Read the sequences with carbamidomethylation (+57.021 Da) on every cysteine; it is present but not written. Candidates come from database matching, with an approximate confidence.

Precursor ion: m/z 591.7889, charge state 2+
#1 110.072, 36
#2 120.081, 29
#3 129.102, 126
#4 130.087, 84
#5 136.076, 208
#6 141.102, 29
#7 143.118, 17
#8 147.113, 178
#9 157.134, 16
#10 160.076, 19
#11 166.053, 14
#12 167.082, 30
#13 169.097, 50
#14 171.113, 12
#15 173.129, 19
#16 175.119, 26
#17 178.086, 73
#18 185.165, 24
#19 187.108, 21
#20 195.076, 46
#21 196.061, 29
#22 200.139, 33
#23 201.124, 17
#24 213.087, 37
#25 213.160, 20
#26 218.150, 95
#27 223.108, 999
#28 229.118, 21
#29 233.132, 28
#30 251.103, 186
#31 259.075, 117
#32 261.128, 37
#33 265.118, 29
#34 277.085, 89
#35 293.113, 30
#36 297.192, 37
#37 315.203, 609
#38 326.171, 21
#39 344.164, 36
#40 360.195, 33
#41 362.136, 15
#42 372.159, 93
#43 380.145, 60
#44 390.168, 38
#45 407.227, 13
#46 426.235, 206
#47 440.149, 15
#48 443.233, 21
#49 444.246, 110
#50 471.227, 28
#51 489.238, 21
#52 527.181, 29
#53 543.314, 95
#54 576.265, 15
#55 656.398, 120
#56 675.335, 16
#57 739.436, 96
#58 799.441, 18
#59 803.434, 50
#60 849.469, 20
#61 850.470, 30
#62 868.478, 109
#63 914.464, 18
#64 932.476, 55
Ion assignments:
  129.102 y(1)-H2O
  130.087 y(1)-NH3
  136.076 Imm-Y
  141.102 int PA-CO
  147.113 y(1)
  169.097 int PA
  185.165 int LV-CO
  200.139 y(2)-H2O
  201.124 y(2)-NH3
  213.160 int LV
  218.150 y(2)
  223.108 a(2)
  229.118 int VE
  233.132 int M[Oxidation]L-CO
  251.103 b(2)
  259.075 int EM[Oxidation]-H2O
  261.128 int M[Oxidation]L
  265.118 int YE-CO
  277.085 int EM[Oxidation]
  293.113 int YE
  297.192 y(3)-H2O
  315.203 y(3)
  326.171 int VEP
  360.195 int M[Oxidation]LV
  362.136 b(3)-H2O
  372.159 int EM[Oxidation]L-H2O
  380.145 b(3)
  390.168 int EM[Oxidation]L
  426.235 y(4)-H2O
  440.149 int YEM[Oxidation]
  444.246 y(4)
  489.238 int EM[Oxidation]LV
  527.181 b(4)
  543.314 y(5)
  576.265 b(5)-CH4SO
  656.398 y(6)
  675.335 b(6)-CH4SO
  739.436 y(7)-CH4SO
  803.434 y(7)
  868.478 y(8)-CH4SO
  914.464 y(8)-H2O
  932.476 y(8)
Best hit: SYEM[Oxidation]LVEPAK
Probability: 99%
Modifications: oxidation on M4 | Formula: C52H83N11O18S | Theoretical neutral mass: 1181.5638 Da | Mass error: -0.5 ppm | Share of listed intensity explained: 88% | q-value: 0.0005 | Measured neutral mass: 1181.563 Da | Order not fixed by the main ion series: S1-Y2

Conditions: Species listed for the study: Spodoptera frugiperda and Trichoplusia ni. Sample details: strain: Sf21; material: cells; extract: tryptic peptides, high pH reversed-phase prefractionated; method: MaxQuant Andromeda peak list, HCD FTMS. The proteins were cleaved with trypsin. Processing: isotope clusters collapsed and converted to charge 1; other peaks left as measured.